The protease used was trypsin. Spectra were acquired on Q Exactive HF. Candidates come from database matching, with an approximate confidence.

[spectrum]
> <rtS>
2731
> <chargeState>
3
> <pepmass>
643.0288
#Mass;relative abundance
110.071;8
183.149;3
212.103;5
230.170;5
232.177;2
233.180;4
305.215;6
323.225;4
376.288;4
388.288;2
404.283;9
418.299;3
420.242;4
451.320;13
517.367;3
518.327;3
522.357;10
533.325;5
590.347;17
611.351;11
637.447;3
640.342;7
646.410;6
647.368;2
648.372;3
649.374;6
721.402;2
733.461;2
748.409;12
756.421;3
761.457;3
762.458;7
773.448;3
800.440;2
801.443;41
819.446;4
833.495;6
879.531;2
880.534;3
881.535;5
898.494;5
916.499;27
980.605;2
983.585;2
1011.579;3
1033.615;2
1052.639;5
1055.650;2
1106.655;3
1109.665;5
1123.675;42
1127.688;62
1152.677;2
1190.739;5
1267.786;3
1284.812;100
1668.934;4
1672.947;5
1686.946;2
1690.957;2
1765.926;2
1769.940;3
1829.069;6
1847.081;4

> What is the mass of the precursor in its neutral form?
In daltons, 1926.065, from (m/z − 1.00728) × 3.

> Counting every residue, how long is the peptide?
Number of residues: 12.

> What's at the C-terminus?
It is lysine (K).

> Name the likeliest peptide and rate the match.
[TMTpro]-DLGPNPIPAHC[Carbamidomethyl]K[TMTpro] - 99%

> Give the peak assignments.
m/z 451.320: y1
m/z 611.351: y2
m/z 748.409: y3
m/z 819.446: y4
m/z 916.499: y5
m/z 420.242: b1
m/z 533.325: b2
m/z 590.347: b3
m/z 801.443: b5
m/z 898.494: b6
m/z 1011.579: b7
m/z 773.448: a5
m/z 983.585: a7
m/z 110.071: H immonium
m/z 305.215: whole tag

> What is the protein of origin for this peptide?
Protocadherin 17 (Predicted) (Pcdh17, A6HU20), residues 326 to 337.

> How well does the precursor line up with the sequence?
Theoretical m/z = 643.0287, thus error = +0.2 ppm.

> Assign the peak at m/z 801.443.
The peak at m/z 801.443 is the ion b5, which here means the first 5 residues (DLGPN), charge 1+.